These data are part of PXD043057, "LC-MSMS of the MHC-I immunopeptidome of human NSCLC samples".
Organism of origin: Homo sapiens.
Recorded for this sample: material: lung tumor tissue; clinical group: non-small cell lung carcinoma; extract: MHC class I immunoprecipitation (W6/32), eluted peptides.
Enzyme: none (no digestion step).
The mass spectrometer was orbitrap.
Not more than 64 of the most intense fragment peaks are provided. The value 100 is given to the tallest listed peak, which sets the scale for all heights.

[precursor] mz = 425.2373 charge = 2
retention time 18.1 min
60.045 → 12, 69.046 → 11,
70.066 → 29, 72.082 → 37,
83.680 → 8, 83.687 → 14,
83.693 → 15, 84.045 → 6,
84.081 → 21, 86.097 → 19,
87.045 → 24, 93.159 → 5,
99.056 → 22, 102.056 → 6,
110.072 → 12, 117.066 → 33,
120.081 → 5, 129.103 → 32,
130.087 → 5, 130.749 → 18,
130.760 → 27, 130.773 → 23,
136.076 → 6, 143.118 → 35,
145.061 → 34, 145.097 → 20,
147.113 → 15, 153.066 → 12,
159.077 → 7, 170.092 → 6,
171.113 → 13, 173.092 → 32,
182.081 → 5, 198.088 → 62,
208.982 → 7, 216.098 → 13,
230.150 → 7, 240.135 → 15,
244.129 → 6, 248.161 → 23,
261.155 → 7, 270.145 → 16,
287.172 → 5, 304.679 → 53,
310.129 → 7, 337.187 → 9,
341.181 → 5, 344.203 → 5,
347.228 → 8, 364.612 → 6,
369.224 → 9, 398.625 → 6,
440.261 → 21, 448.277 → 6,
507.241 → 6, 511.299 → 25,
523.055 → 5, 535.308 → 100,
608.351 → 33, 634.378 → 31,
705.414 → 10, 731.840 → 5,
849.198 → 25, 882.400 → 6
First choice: GSAVSTVTK (0.99)
Monoisotopic mass: 848.4603 Da | Matched intensity: 41% | Species: Homo sapiens | Order taken from the database: G1-S2
Annotated peaks:
immonium S 60.045
immonium V 72.082
immonium K-NH3 84.081
a2 117.066
y1-H2O 129.103
y1-NH3 130.087
b2 145.061
y1 147.113
b3-H2O 198.088
b3 216.098
y2-H2O 230.150
y2 248.161
y7-H2O++ 344.203
y3 347.228
y4 448.277
y5 535.308
y6 634.378
y7 705.414